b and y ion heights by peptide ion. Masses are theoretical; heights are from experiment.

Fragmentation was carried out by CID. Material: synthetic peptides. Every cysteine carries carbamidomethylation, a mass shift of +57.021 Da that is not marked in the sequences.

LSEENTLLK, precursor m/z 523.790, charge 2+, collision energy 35
147.113 1 (y1)
201.123 19 (b2)
237.668 1 (y4^2)
260.197 17 (y2)
330.166 2 (b3)
359.211 1 (y6^2)
373.281 9 (y3)
423.732 9 (y7^2)
459.209 8 (b4)
467.248 11 (y8^2)
474.329 9 (y4)
573.251 3 (b5)
588.372 19 (y5)
674.299 4 (b6)
717.414 33 (y6)
787.383 100 (b7)
846.457 95 (y7)
900.467 14 (b8)
933.489 41 (y8)

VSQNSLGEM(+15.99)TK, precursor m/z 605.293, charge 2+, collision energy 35
187.108 2 (b2)
248.160 6 (y2)
315.166 5 (b3)
347.676 1 (y6^2)
391.192 1 (y7^2)
395.196 21 (y3)
429.209 10 (b4)
448.213 1 (y8^2)
512.242 52 (y9^2)
516.241 11 (b5)
524.238 17 (y4)
555.758 46 (y10^2)
581.260 100 (y5)
629.325 15 (b6)
686.347 4 (b7)
694.344 43 (y6)
781.376 36 (y7)
815.389 7 (b8)
895.419 46 (y8)
962.425 5 (b9)
1023.478 10 (y9)
1063.472 5 (b10)
1110.510 3 (y10)

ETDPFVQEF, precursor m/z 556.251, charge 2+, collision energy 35
166.086 31 (y1)
231.098 10 (b2)
295.129 31 (y2)
346.124 8 (b3)
423.187 100 (y3)
443.177 38 (b4)
522.256 25 (y4)
590.246 9 (b5)
669.324 10 (y5)
689.314 57 (b6)
766.377 13 (y6)
817.373 26 (b7)
881.404 1 (y7)
946.415 46 (b8)
982.452 3 (y8)

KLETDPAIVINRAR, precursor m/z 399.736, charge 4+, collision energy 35
123.582 1 (y2^2)
134.757 1 (y3^3)
172.772 1 (y4^3)
175.119 6 (y1)
186.118 1 (b3^2)
210.466 1 (y5^3)
242.186 1 (b2)
243.489 3 (y6^3)
246.156 1 (y2)
258.654 1 (y4^2)
281.184 25 (y7^3)
294.155 9 (b5^2)
315.196 13 (y5^2)
337.214 98 (y9^3)
342.682 35 (b6^2)
364.730 69 (y6^2)
371.229 9 (b3)
375.556 5 (y10^3)
378.200 28 (b7^2)
402.257 1 (y3)
409.239 1 (y11^3)
421.272 100 (y7^2)
434.742 13 (b8^2)
452.253 2 (y12^3)
456.791 12 (y8^2)
472.277 4 (b4)
484.277 4 (b9^2)
489.947 3 (y13^3)
505.317 47 (y9^2)
540.819 1 (b10^2)
562.830 1 (y10^2)
587.304 27 (b5)
613.354 1 (y11^2)
629.384 1 (y5)
684.356 12 (b6)
711.409 1 (b13^2)
728.453 1 (y6)
734.418 1 (y13^2)
755.393 14 (b7)
841.537 1 (y7)
868.477 2 (b8)
967.546 1 (b9)

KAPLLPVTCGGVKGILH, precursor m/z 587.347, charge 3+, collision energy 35
200.139 3 (b2)
205.642 1 (b4^2)
262.184 1 (b5^2)
269.161 2 (y2)
284.184 1 (y5^2)
297.192 1 (b3)
310.710 1 (b6^2)
333.719 1 (y6^2)
360.244 1 (b7^2)
362.229 1 (y7^2)
382.245 1 (y3)
390.740 1 (y8^2)
410.276 1 (b4)
439.266 2 (y4)
470.755 2 (y9^2)
490.784 1 (b9^2)
519.294 1 (b10^2)
521.279 69 (y10^2)
523.360 8 (b5)
547.805 1 (b11^2)
567.361 3 (y5)
597.339 1 (b12^2)
619.340 55 (y12^2)
620.413 16 (b6)
661.387 1 (b13^2)
666.430 1 (y6)
675.882 21 (y13^2)
689.897 1 (b14^2)
719.481 2 (b7)
723.451 1 (y7)
732.424 6 (y14^2)
746.439 3 (b15^2)
780.950 100 (y15^2)
802.981 19 (b16^2)
816.469 42 (y16^2)
820.529 1 (b8)
940.503 1 (y9)
980.560 1 (b9)
1037.581 1 (b10)
1041.551 2 (y10)
1094.603 1 (b11)
1140.619 1 (y11)
1193.671 1 (b12)
1237.672 5 (y12)
1321.766 1 (b13)
1350.756 1 (y13)
1378.787 1 (b14)
1463.840 1 (y14)
1491.872 1 (b15)